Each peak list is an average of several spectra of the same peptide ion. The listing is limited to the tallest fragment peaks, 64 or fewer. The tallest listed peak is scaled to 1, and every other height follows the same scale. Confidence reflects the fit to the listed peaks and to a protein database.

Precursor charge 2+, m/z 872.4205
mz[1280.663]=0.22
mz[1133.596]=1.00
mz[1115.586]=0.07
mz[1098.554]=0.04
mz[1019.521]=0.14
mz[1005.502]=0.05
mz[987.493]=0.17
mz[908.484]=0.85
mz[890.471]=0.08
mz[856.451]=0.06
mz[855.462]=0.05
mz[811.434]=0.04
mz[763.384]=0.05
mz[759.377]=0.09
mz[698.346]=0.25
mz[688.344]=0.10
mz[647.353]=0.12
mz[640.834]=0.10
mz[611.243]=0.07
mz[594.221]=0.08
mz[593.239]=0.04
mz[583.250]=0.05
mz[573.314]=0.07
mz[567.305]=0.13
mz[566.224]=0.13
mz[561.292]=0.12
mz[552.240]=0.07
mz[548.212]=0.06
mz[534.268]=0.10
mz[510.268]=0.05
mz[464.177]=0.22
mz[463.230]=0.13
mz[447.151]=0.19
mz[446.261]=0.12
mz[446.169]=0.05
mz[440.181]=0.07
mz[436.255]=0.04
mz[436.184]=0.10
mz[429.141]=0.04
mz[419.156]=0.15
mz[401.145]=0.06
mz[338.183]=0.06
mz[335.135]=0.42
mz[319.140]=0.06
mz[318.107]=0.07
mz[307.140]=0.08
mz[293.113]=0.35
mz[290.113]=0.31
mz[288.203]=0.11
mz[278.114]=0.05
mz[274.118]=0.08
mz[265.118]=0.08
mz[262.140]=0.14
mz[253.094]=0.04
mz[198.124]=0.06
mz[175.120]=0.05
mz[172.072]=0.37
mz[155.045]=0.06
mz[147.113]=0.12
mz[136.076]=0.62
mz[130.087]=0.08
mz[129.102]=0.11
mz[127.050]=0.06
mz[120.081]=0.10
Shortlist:
1. GNYEFPQPLHDALDK (very high, 99%)
Modifications: none
Chemical formula: C79H114N20O25
Monoisotopic mass: 1742.8264 Da
Share of listed intensity explained: 80%
Bonds covered: 11 of 14
Stretches of unproven order: G1-N2, P6-Q7, A12-L13
Marked peaks: 120.081 [immonium F], 129.102 [y1-H2O], 130.087 [y1-NH3], 136.076 [immonium Y], 147.113 [y1], 155.045 [b2-NH3], 172.072 [b2], 253.094 [int(HD)], 262.140 [y2], 265.118 [int(YE-CO)], 278.114 [int(NY)], 293.113 [int(YE)], 307.140 [a3], 318.107 [b3-NH3], 335.135 [b3], 436.184 [a4], 436.255 [int(PQPL)], 440.181 [int(YEF)], 446.169 [b4-H2O], 446.261 [y4], 447.151 [b4-NH3], 463.230 [int(PLHD)], 464.177 [b4], 534.268 [int(PLHDA)], 561.292 [y5], 567.305 [y10 2+], 573.314 [int(PQPLH)], 583.250 [a5], 593.239 [b5-H2O], 594.221 [b5-NH3], 611.243 [b5], 640.834 [y11 2+], 647.353 [int(PLHDAL)], 688.344 [int(PQPLHD)], 698.346 [y6], 811.434 [y7], 890.471 [y8-H2O], 908.484 [y8], 1019.521 [y9-NH3], 1115.586 [y10-H2O], 1133.596 [y10], 1280.663 [y11]

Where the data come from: The origin of the sample is Escherichia coli. Fragmentation by HCD.